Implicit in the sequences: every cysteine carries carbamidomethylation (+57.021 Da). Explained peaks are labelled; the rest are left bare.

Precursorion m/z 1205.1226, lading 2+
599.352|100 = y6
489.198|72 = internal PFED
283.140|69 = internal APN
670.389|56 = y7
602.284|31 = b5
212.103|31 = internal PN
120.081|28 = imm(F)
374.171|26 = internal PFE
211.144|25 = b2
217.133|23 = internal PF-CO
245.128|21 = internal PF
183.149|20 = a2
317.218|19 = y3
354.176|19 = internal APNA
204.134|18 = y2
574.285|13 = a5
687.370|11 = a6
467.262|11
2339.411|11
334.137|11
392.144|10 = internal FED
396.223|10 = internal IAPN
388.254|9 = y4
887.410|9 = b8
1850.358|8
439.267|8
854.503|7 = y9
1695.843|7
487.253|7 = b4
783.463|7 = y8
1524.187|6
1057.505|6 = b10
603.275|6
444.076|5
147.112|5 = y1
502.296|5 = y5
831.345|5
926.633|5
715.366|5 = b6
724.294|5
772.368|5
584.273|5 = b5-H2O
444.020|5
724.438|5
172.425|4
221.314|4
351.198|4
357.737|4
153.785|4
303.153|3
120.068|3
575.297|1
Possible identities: {"LPFEDIGDGISYTFAIAPNALGK": "99%"}
Elemental formula: C112H169N25O34
Monoisotopic mass: 2408.2264 Da
Error: +1.8 ppm
Neutral mass: 2408.231 Da

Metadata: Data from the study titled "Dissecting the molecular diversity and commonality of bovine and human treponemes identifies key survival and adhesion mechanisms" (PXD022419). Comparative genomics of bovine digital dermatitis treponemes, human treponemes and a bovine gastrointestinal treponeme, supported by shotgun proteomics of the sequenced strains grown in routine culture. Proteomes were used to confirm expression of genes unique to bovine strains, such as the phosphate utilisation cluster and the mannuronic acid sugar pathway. Recorded for this sample: material: cell pellet. Protease: trypsin. Instrument of acquisition: Q Exactive.